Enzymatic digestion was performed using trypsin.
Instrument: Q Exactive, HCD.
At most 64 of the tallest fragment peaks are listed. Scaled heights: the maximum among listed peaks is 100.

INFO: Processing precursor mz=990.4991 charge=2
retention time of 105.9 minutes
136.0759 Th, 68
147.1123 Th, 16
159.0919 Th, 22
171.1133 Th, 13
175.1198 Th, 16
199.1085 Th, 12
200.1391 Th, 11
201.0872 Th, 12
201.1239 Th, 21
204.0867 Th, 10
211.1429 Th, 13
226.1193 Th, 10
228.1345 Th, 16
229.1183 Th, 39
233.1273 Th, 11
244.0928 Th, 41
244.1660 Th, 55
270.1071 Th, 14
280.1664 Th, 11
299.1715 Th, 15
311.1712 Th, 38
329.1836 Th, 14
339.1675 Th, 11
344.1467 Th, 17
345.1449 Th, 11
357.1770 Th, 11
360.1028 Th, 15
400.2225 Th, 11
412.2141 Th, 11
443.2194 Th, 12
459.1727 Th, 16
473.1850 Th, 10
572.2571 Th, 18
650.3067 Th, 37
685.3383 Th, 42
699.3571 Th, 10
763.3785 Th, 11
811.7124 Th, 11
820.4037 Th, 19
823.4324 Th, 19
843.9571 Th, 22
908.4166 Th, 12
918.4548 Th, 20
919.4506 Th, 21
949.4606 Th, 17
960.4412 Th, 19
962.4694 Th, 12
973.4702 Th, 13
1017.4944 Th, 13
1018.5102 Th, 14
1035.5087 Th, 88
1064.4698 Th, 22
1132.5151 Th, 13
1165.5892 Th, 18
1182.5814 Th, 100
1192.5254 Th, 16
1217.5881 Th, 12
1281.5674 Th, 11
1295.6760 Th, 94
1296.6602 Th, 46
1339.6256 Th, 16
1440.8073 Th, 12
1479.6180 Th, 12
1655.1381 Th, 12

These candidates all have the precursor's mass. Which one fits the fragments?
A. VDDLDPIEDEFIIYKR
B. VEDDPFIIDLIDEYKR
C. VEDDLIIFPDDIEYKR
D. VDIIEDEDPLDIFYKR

Final answer: C, VEDDLIIFPDDIEYKR.

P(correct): 0.99
Peak annotations: 136.0759 immonium Y, 175.1198 y1, 201.1239 a2, 229.1183 b2, 344.1467 b3, 360.1028 EDD internal, 459.1727 b4, 473.1850 EDDL internal, 572.2571 b5, 685.3383 b6, 823.4324 y6, 1017.4944 y8-H2O, 1035.5087 y8, 1182.5814 y9, 1295.6760 y10